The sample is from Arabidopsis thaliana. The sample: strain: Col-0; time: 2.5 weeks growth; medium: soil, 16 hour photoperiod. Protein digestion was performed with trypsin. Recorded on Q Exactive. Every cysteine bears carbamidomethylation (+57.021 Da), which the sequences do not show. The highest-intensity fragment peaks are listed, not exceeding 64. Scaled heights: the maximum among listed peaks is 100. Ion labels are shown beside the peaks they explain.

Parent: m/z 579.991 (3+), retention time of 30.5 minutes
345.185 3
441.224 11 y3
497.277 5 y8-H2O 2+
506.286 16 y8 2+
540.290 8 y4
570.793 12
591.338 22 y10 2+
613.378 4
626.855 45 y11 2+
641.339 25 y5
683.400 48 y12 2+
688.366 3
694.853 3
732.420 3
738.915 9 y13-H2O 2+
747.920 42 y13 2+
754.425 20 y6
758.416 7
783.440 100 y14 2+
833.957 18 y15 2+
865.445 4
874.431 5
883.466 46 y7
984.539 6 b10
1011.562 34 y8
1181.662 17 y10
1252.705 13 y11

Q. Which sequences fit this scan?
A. ATAELAGLKELTVEHR
P(correct): 0.99
Lower-ranked matches: none in contention

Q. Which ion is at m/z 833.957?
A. The peak at m/z 833.957 is y15 2+: the last 15 residues (TAELAGLKELTVEHR), charge 2+.